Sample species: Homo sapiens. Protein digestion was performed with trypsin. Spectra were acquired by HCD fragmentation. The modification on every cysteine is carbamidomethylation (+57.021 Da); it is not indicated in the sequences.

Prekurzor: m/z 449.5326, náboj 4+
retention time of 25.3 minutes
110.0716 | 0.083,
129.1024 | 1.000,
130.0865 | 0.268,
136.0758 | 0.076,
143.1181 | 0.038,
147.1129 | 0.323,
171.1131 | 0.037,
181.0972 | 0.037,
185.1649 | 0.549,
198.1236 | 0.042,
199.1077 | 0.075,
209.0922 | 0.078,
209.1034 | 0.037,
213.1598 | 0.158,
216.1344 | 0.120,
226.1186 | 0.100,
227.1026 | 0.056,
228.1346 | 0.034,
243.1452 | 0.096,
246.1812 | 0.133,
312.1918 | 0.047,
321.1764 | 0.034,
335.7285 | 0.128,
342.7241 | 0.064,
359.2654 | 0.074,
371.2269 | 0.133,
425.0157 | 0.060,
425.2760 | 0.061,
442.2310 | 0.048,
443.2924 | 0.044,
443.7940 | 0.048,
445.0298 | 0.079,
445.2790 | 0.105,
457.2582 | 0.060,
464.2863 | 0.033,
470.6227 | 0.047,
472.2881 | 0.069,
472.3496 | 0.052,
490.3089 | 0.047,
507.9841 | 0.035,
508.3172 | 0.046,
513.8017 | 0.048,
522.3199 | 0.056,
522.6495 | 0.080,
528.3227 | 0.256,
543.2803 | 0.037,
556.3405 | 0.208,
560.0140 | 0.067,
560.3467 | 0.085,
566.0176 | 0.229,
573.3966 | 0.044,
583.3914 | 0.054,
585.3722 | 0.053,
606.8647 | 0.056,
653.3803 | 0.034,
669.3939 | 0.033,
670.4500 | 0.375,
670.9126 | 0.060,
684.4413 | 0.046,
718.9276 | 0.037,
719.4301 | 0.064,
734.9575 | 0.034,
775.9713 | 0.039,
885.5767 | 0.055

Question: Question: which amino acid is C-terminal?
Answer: Lysine, i.e. K.

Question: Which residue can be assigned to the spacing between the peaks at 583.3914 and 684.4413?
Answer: Peak-to-peak difference 101.0499; matches threonine (T), residue mass 101.0477.

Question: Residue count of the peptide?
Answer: Number of residues: 16.

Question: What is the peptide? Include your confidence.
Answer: VLNKKTPESKPTILVK (0.99)

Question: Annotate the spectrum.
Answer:
m/z 129.1024: y1-H2O
m/z 130.0865: y1-NH3
m/z 147.1129: y1
m/z 171.1131: internal-TP-CO
m/z 181.0972: internal-TP-H2O
m/z 185.1649: a2
m/z 198.1236: internal-SK-H2O
m/z 199.1077: internal-TP
m/z 209.0922: internal-PE-H2O
m/z 213.1598: b2
m/z 216.1344: internal-SK
m/z 227.1026: internal-PE
m/z 228.1346: internal-LN
m/z 243.1452: internal-NK
m/z 246.1812: y2
m/z 312.1918: internal-PTI
m/z 335.7285: y6²⁺
m/z 342.7241: b6²⁺
m/z 359.2654: y3
m/z 371.2269: y10³⁺
m/z 425.2760: internal-PTIL
m/z 442.2310: internal-PESK
m/z 443.2924: y8²⁺
m/z 443.7940: y8²⁺ 13C
m/z 445.0298: p-H2O⁴⁺
m/z 445.2790: p-NH3⁴⁺
m/z 472.2881: internal-NKKT
m/z 472.3496: y4
m/z 490.3089: y13³⁺
m/z 528.3227: y14³⁺
m/z 556.3405: y10²⁺
m/z 566.0176: y15³⁺
m/z 573.3966: y5
m/z 583.3914: b5
m/z 606.8647: y11²⁺
m/z 653.3803: b12-H2O²⁺
m/z 670.4500: y6
m/z 670.9126: y12²⁺
m/z 684.4413: b6
m/z 718.9276: b13²⁺
m/z 719.4301: b13²⁺ 13C
m/z 734.9575: y13²⁺
m/z 885.5767: y8

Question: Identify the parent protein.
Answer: RRP15-like protein (RRP15, Q9Y3B9), residues 99 to 114.

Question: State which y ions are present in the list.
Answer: y1, y2, y3, y4, y5, y6, y8, y10, y11, y12, y13, y14 and y15.